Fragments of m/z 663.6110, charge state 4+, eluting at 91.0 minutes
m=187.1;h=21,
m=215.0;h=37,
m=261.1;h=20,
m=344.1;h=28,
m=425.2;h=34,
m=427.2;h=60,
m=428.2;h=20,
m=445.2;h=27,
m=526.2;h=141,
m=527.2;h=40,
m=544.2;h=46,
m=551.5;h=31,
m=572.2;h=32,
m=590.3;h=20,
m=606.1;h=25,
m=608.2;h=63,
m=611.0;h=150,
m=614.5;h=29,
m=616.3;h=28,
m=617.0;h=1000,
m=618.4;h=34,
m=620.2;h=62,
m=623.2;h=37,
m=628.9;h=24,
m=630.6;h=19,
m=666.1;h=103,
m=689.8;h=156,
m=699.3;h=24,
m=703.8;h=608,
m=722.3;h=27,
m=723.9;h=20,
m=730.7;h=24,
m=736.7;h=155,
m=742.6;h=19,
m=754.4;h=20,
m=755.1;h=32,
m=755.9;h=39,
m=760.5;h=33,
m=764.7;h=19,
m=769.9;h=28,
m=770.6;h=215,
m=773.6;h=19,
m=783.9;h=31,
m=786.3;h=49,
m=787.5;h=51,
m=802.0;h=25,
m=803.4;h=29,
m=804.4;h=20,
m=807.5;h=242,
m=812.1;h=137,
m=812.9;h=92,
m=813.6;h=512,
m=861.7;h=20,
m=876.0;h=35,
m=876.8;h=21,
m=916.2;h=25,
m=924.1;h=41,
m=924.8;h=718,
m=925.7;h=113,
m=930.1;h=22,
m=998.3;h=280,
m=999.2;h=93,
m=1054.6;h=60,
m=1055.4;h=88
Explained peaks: 689.8 -> y11++, 755.1 -> y12++, 812.1 -> y13++, 876.0 -> y14++, 924.8 -> y15++, 617.0 -> y15+++, 998.3 -> y16++, 666.1 -> y16+++, 1054.6 -> y17++, 703.8 -> y17+++, 736.7 -> y18+++, 770.6 -> y19+++, 813.6 -> y20+++, 215.0 -> b2+, 344.1 -> b3+, 445.2 -> b4+, 544.2 -> b5+, 427.2 -> b4-H2O+, 526.2 -> b5-H2O+, 187.1 -> a2+, 611.0 -> y15-H2O+++ or y15-NH3+++, 807.5 -> y20-H2O+++ or y20-NH3+++, 428.2 -> b4-H2O+ isotope, 527.2 -> b5-H2O+ isotope
Best candidate: DVETVIFPQNMYLITTRQQVKK - very high, 99%
Modifications: none
Chemical formula: C119H195N31O35S
Monoisotopic mass: 2650.4153 Da
Mass error: -0.1 ppm
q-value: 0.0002
Observed mass: 2650.415 Da
Order not shown by the fragments: D1-V2, Y12-K22

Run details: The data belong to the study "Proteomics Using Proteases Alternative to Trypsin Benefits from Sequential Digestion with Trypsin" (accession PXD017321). Material from Schizosaccharomyces pombe OY26 was analysed. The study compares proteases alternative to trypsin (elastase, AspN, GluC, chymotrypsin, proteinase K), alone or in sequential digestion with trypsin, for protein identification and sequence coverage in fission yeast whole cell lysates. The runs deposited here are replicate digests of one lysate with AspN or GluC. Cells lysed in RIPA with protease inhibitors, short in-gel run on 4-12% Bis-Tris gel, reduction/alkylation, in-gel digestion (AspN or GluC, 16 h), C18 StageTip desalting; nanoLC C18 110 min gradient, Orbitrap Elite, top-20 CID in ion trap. Experimental condition: strain: oy26; material: whole cell lysate; extract: in-gel digest with AspN. Digestion protease: Asp-N. Spectra were acquired by CID fragmentation; the instrument was LTQ Orbitrap Elite. Fragments were measured at unit resolution, so match them within 0.5 m/z.